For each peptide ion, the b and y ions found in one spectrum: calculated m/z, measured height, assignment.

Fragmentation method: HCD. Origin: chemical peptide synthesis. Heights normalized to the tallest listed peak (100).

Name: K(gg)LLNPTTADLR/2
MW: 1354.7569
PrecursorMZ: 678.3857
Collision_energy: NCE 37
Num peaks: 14
175.119 16 y1
288.203 87 y2
356.229 13 b2
387.211 2 y7++
403.230 5 y3
469.313 28 b3
474.267 3 y4
575.315 5 y5
583.356 5 b4
676.362 8 y6
773.415 100 y7
887.458 54 y8
1000.542 79 y9
1113.626 17 y10

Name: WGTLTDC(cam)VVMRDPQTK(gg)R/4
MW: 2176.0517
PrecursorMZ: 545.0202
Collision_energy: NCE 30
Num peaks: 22
175.119 3 y1
244.108 2 b2
345.156 5 b3
372.212 8 y5++
417.257 2 y2
458.240 2 b4
501.922 1 y11+++
507.776 4 y7++
518.305 7 y3
559.287 1 b5
573.296 38 y8++
622.830 100 y9++
646.363 3 y4
672.364 29 y10++
674.314 5 b6
743.416 9 y5
752.380 10 y11++
809.893 6 y12++
834.345 4 b7
858.443 1 y6
860.417 7 y13++
933.413 1 b8

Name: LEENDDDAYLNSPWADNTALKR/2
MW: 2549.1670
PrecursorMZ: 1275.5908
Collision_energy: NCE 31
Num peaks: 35
175.119 29 y1
243.134 11 b2
303.214 12 y2
372.177 5 b3
416.298 9 y3
486.219 4 b4
487.335 11 y4
588.383 6 y5
601.246 6 b5
686.852 3 y12++
702.426 49 y6
716.273 6 b6
817.453 20 y7
831.300 12 b7
860.444 8 y15++
888.490 24 y8
902.337 12 b8
917.958 5 y16++
975.471 10 y17++
1032.985 2 y18++
1065.401 12 b9
1074.569 10 y9
1090.006 6 y19++
1171.622 100 y10
1178.485 7 b10
1219.049 3 y21++
1258.654 57 y11
1292.528 2 b11
1372.697 61 y12
1379.560 5 b12
1485.781 45 y13
1648.844 24 y14
1719.881 12 y15
1834.908 3 y16
1949.935 2 y17

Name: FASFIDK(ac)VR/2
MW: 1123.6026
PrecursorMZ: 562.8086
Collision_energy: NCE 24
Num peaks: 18
175.119 7 y1
219.113 50 b2
274.187 5 y2
306.145 18 b3
336.706 3 y5++
410.240 4 y6++
444.293 8 y3
453.213 6 b4
453.756 15 y7++
489.274 3 y8++
559.320 53 y4
566.297 5 b5
672.404 57 y5
681.324 2 b6
819.472 30 y6
906.504 100 y7
950.498 1 b8
977.541 14 y8

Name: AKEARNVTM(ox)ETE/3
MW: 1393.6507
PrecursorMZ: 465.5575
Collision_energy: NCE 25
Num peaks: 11
148.060 100 y1
200.139 7 b2
249.108 25 y2
329.182 3 b3
385.219 6 b7++
435.743 12 b8++
509.261 44 b9++
573.782 84 b10++
624.306 61 b11++
769.432 3 b7
870.479 3 b8

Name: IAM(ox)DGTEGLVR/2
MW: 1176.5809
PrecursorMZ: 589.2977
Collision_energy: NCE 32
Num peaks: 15
175.119 14 y1
185.128 23 b2
274.187 8 y2
332.164 7 b3
387.271 3 y3
444.293 30 y4
447.191 2 b4
497.237 15 y9++
532.756 8 y10++
573.336 23 y5
674.383 18 y6
731.405 62 y7
846.432 100 y8
993.467 27 y9
1064.504 19 y10

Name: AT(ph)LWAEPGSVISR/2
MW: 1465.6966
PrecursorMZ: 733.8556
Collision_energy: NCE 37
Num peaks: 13
175.119 6 y1
253.058 2 b2
262.151 3 y2
358.208 3 y7++
375.235 3 y3
474.303 2 y4
561.336 2 y5
618.357 4 y6
715.410 100 y7
844.452 27 y8
915.489 51 y9
1101.569 26 y10
1214.653 2 y11

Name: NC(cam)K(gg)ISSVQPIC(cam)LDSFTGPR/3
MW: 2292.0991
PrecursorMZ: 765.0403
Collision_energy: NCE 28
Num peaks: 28
175.119 4 y1
272.172 2 y2
275.081 10 b2
329.193 10 y3
430.241 8 y4
452.221 5 b7++
516.251 13 b8++
517.219 11 b3
526.745 7 y9++
564.777 8 b9++
577.309 6 y5
630.303 13 b4
631.814 72 y11++
664.341 30 y6
695.843 5 y12++
701.334 2 b11++
717.335 6 b5
779.368 48 y7
804.367 7 b6
892.452 40 y8
903.435 24 b7
1010.020 3 y17++
1031.494 38 b8
1052.483 100 y9
1165.567 13 y10
1241.631 5 b10
1262.620 90 y11
1390.678 3 y12

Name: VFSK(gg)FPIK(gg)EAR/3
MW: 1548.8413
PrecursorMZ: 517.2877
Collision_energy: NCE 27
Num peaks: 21
175.119 5 y1
246.156 12 y2
247.144 27 b2
309.172 4 y4++
334.176 2 b3
375.199 16 y3
410.721 3 b6++
414.240 44 y6++
487.775 11 y7++
576.314 2 b4
608.844 13 y8++
617.337 45 y4
652.359 100 y9++
652.854 65 b9++
688.372 3 b10++
723.382 12 b5
725.894 51 y10++
730.421 11 y5
827.473 81 y6
933.519 3 b7
974.542 45 y7

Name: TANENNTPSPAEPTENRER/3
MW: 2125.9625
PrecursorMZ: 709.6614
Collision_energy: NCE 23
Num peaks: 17
173.092 8 b2
287.135 3 b3
416.178 8 b4
451.228 14 y7++
515.749 2 y8++
530.221 5 b5
599.794 6 y10++
643.310 3 y11++
644.263 5 b6
691.837 100 y12++
742.360 26 y13++
745.311 9 b7
799.382 21 y14++
856.403 33 y15++
912.411 3 b17++
920.925 15 y16++
977.946 17 y17++

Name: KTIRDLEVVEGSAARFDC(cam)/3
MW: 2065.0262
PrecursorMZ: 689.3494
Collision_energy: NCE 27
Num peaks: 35
179.048 41 y1
294.075 10 y2
364.227 2 b6++
370.163 3 y6++
413.679 3 y7++
428.748 29 b7++
441.144 3 y3
442.190 3 y8++
478.282 97 b8++
506.711 7 y9++
527.816 78 b9++
556.245 7 y10++
592.338 57 b10++
597.245 10 y4
614.362 3 b5
620.848 21 b11++
664.364 10 b12++
668.282 34 y5
699.883 9 b13++
727.446 2 b6
735.402 3 b14++
739.319 26 y6
813.452 9 b15++
826.351 26 y7
856.489 24 b7
883.373 100 y8
886.986 3 b16++
918.949 3 y16++
944.500 12 b17++
955.557 47 b8
969.473 10 y17++
1012.415 74 y9
1054.625 22 b9
1111.484 17 y10
1183.668 5 b10

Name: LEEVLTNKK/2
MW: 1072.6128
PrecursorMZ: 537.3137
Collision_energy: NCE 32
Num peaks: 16
147.113 11 y1
243.134 95 b2
275.208 9 y2
302.195 2 y5++
351.729 2 y6++
372.177 40 b3
389.251 15 y3
416.250 15 y7++
471.245 11 b4
480.772 24 y8++
490.298 37 y4
584.329 2 b5
603.382 59 y5
702.451 43 y6
831.493 100 y7
960.536 34 y8

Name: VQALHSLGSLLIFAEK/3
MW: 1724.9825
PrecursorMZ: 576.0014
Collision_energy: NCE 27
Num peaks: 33
147.113 5 y1
228.134 27 b2
276.155 4 y2
299.171 5 b3
304.176 6 y5++
318.677 8 b6++
347.193 11 y3
360.718 6 y6++
375.219 1 b7++
403.730 4 b8++
417.260 2 y7++
447.246 10 b9++
494.261 35 y4
503.788 10 b10++
549.314 2 b5
560.330 9 b11++
607.345 55 y5
636.346 4 b6
657.874 26 y12++
714.417 6 y13++
720.429 47 y6
749.430 2 b7
749.935 100 y14++
806.452 9 b8
813.964 35 y15++
833.513 9 y7
893.484 20 b9
920.545 8 y8
977.567 30 y9
1006.568 15 b10
1090.651 6 y10
1119.652 8 b11
1177.683 10 y11